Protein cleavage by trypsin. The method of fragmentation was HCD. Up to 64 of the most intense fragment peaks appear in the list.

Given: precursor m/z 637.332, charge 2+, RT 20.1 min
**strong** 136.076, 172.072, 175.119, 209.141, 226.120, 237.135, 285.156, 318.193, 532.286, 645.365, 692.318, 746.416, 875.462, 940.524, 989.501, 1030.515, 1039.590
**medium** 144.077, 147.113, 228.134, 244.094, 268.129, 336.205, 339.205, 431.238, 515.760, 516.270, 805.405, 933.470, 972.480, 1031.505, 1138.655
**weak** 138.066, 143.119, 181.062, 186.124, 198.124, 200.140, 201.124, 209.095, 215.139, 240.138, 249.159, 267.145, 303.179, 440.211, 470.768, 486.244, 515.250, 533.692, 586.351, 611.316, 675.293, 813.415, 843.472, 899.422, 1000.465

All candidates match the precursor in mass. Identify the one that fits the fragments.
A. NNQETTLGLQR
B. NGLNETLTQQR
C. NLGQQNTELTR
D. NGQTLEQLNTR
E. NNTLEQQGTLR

B, that is, NGLNETLTQQR. Looking at matched b and y ions, we get 2 for A, 10 for B, 4 for C, 2 for D and 1 for E.

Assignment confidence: high, 99%
Marked peaks:
- a2, 144.08
- b2, 172.07
- y1, 175.12
- b3-H2O, 267.15
- b3-NH3, 268.13
- b3, 285.16
- y2, 303.18
- y3, 431.24
- y8-H2O^2, 486.24
- y4, 532.29
- y5, 645.37
- y6, 746.42
- y7, 875.46
- y8-NH3, 972.48
- y8, 989.50